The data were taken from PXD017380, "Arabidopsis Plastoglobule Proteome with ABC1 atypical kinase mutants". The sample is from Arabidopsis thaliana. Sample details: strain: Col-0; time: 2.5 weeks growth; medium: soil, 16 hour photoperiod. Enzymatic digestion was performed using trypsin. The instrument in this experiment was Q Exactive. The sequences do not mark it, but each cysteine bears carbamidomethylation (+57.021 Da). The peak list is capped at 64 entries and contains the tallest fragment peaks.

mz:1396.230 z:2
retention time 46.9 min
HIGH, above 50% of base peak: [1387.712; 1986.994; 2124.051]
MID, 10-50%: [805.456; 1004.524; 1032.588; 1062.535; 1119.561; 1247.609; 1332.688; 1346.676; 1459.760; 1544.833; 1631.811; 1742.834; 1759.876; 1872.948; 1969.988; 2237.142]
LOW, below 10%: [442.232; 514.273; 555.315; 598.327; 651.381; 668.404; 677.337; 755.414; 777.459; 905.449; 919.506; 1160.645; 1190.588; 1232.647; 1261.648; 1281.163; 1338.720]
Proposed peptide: DVLNILHNLQGDLVGADVVEYNPQR
Certainty: very strong, 99%
Also possible: none
Mods: none
Theoretical neutral mass: 2790.4301 Da
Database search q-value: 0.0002
Observed mass: 2790.445 Da
Peak annotations: y(4) (514.273), y(5) (677.337), y(7) (905.449), y(8) (1004.524), y(9) (1119.561), y(10) (1190.588), y(11) (1247.609), y(12) (1346.676), y(13) (1459.760), y(15) (1631.811), y(16) (1759.876), y(17) (1872.948), y(18) (1986.994), y(19) (2124.051), y(19)^2 (1062.535), y(20) (2237.142), y(22)^2 (1232.647), y(24)^2 (1338.720), b(4) (442.232), b(5) (555.315), b(6) (668.404), b(7) (805.456), b(8) (919.506), b(9) (1032.588), b(10) (1160.645), b(12) (1332.688), b(14) (1544.833), y(16)-NH3 (1742.834), y(18)-NH3 (1969.988), b(6)-NH3 (651.381), precursor-NH3^2 (1387.712)